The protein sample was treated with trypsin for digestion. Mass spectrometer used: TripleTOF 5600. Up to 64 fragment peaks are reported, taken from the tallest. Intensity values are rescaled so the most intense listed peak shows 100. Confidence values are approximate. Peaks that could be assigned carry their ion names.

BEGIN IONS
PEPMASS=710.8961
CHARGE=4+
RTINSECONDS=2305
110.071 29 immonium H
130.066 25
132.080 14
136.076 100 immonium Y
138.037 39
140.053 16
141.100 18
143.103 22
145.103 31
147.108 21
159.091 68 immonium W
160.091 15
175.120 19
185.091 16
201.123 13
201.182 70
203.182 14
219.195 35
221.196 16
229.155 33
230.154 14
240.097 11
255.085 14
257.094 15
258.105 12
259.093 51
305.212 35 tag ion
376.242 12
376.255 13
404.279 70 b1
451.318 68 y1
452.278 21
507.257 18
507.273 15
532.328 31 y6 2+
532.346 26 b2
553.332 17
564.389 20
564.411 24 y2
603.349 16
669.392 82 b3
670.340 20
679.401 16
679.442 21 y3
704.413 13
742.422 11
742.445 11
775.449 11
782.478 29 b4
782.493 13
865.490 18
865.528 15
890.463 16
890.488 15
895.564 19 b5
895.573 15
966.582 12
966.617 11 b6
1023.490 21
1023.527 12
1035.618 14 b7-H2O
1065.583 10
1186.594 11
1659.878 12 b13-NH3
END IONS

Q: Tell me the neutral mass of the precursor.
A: Applying (m/z − 1.00728) × 4 yields 2839.555 Da.

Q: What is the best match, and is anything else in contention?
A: (+304.21)-VQHILASTSYNGTTVVWDLK(+304.21)
Conf.: very strong

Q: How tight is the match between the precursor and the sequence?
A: The mass error is -4.9 ppm, as the calculated m/z is 710.8996.

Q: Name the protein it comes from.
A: Sec16 Sec23-binding domain-containing protein (Ahy_A03g016018, A0A445E1Z9), residues 184 to 203 (not unique: other genes encoding it, 1).

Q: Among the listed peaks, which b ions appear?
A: b1, b2, b3, b4, b5 and b6.